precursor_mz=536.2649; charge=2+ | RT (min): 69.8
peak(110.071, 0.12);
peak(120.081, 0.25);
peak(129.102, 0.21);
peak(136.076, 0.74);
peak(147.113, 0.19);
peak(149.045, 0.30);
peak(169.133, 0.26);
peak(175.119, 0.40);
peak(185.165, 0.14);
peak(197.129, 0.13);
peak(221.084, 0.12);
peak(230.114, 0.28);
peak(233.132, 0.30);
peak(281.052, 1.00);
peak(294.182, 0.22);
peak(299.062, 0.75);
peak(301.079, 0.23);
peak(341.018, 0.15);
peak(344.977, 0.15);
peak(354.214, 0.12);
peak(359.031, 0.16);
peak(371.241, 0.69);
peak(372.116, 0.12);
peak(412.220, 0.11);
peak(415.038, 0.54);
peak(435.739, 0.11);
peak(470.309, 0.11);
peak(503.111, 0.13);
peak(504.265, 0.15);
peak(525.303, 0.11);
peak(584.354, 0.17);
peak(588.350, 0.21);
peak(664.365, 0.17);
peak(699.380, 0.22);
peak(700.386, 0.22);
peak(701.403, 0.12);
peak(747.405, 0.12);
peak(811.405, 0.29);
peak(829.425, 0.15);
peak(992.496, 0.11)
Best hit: M[Oxidation]LM[Oxidation]DAAIFK - 90%
Chemical formula: C47H78N10O14S2 | Calculated monoisotopic mass: 1070.5140 Da | Precursor error: +1.1 ppm | Intensity explained: 20% | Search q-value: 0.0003 | Neutral mass: 1070.515 Da | Order taken from the database: M1-L2, D4-I7
Explained peaks: 120.081 (imm F) | 129.102 (y1-H2O) | 147.113 (y1) | 197.129 (b2-CH4SO) | 233.132 (a2) | 294.182 (y2) | 504.265 (parent-CH4SO++) | 664.365 (y6) | 747.405 (y7-CH4SO) | 811.405 (y7)
Looks chimeric with: TQVTIAYEDNVPVR (3+, m/z 535.61): 175.119 (y1) | 230.114 (b2) | 371.241 (y3) | 470.309 (y4) | 584.354 (y5) | 699.380 (y6)

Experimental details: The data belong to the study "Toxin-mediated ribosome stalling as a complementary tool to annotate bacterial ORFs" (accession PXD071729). The sample was prepared from Mycobacterium tuberculosis H37Rv. The digesting enzyme was trypsin. Acquired on Orbitrap Eclipse.